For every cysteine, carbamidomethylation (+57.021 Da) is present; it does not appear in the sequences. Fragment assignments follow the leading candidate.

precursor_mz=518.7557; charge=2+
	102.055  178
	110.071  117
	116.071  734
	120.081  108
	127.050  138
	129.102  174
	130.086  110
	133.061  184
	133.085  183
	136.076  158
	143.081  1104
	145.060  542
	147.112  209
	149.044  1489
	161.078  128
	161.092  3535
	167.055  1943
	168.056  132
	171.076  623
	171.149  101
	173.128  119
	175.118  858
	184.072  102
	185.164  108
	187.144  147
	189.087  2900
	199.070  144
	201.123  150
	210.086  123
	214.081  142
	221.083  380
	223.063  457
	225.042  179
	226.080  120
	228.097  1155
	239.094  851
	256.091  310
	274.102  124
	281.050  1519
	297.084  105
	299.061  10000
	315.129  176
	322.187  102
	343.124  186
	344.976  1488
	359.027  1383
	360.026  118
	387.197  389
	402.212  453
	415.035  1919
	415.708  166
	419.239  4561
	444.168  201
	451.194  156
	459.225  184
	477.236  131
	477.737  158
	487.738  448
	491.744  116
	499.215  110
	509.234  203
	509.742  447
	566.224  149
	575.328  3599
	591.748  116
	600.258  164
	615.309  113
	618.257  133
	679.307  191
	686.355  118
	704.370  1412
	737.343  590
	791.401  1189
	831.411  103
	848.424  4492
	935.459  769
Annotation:
y1	175.118
y2	322.187
y3	419.239
y5	575.328
y6	704.370
y7	791.401
y8	848.424
y9	935.459
b2	189.087
y3-NH3	402.212
y6-H2O	686.355
y7-H2O^2	387.197
y8-H2O^2	415.708
y9-H2O^2	459.225
b2-H2O	171.076
b3-H2O	228.097
b4-H2O	315.129
b5-H2O	444.168
b7-H2O	600.258
a2	161.092
int. SG-H2O	127.050
int. SG	145.060
int. GSE-H2O	256.091
int. GSE	274.102
imm E	102.055
imm F	120.081
Best candidate: TSGSEGVPFR [99%]
PTMs: none
Cleavages seen: 8 of 9
Source protein: Ephrin type-A receptor 2 (EPHA2, P29317)
Protein positions: 898-907
Organism: Homo sapiens
Stretches of unproven order: G6-V7

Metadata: The sample was taken from Homo sapiens. Which fragmentation method? HCD.